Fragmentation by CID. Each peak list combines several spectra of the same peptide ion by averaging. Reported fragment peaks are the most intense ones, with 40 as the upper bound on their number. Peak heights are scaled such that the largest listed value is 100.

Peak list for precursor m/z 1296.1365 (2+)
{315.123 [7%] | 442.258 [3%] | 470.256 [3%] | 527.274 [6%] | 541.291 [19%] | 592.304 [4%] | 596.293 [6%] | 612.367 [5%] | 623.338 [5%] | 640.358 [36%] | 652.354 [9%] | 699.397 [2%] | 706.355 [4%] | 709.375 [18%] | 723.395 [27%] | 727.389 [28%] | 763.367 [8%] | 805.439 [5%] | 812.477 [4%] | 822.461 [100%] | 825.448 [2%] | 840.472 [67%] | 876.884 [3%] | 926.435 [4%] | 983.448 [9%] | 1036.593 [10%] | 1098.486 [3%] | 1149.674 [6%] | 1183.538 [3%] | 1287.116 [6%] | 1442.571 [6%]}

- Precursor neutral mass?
  By the relation M = (m/z − 1.00728) × 2, M is 2590.258 Da.

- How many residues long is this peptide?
  25 residues.

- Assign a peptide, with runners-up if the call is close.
  LINEAVSIPVIGDGDN(deam)GYGNSMNIK (prob. 99%)

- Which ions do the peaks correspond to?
  - 592.304: y5
- 763.367: y7 +GN
- 926.435: y8 +Y
- 983.448: y9 +G
- 1098.486: y10 +N(deam)
- 1442.571: y14
- 470.256: b4
- 541.291: b5 +A
- 640.358: b6 +V
- 727.389: b7 +S
- 840.472: b8 +I
- 1036.593: b10 +PV
- 1149.674: b11 +I
- 623.338: b6-NH3
- 709.375: b7-H2O
- 822.461: b8-H2O
- 442.258: a4
- 612.367: a6
- 699.397: a7
- 812.477: a8
- 1287.116: precursor-H2O²⁺
- 315.123: internal-NEA

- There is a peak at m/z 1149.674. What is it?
  Assignment for m/z 1149.674: b11, i.e. the first 11 residues (LINEAVSIPVI), charge 1+.

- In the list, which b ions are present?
  b4, b5, b6, b7, b8, b10 and b11.

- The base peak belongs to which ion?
  The identity of the m/z 822.461 peak is b8-H2O: the first 8 residues (LINEAVSI), charge 1+ after loss of water.